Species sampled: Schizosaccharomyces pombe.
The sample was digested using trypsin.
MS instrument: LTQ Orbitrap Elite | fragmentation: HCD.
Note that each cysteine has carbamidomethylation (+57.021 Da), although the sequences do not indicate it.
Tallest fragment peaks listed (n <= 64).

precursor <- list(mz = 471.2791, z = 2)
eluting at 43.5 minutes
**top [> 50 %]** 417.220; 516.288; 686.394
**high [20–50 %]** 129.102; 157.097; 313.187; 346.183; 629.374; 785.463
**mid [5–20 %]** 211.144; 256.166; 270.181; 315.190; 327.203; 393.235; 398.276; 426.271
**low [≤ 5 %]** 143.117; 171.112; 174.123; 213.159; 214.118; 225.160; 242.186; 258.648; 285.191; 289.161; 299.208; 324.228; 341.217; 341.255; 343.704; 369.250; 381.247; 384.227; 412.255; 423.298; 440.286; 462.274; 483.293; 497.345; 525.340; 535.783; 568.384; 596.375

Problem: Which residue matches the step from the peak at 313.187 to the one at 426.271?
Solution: A difference of 113.084 is observed; it matches leucine or isoleucine (L/I), residue mass 113.084.

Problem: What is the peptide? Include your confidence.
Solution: GVVGIVAGGGR
Assignment confidence: almost certain, 99%
Alternative assignments: none

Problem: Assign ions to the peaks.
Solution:
| m/z | ion |
|---|---|
| 129.102 | a2 |
| 143.117 | GI-CO internal |
| 157.097 | b2 |
| 171.112 | GI internal |
| 213.159 | IV internal |
| 256.166 | b3 |
| 258.648 | y6++ |
| 270.181 | VGI internal |
| 285.191 | a4 |
| 289.161 | y3 |
| 313.187 | b4 |
| 315.190 | y7++ |
| 341.217 | GIVA internal |
| 343.704 | y8++ |
| 346.183 | y4 |
| 369.250 | VVGI internal |
| 393.235 | y9++ |
| 398.276 | a5 |
| 417.220 | y5 |
| 426.271 | b5 |
| 462.274 | precursor-H2O++ |
| 497.345 | a6 |
| 516.288 | y6 |
| 525.340 | b6 |
| 568.384 | a7 |
| 596.375 | b7 |
| 629.374 | y7 |
| 686.394 | y8 |
| 785.463 | y9 |

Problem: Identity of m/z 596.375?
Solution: The ion at m/z 596.375 is b7, corresponding to the first 7 residues (GVVGIVA), charge 1+.

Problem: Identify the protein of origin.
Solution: Large ribosomal subunit protein uL2C (rpl803, P0CT72), residues 163 to 173.

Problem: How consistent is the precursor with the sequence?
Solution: The m/z calculates to 471.2800, so the error is -1.9 ppm.

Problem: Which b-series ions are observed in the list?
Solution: b2, b3, b4, b5, b6 and b7.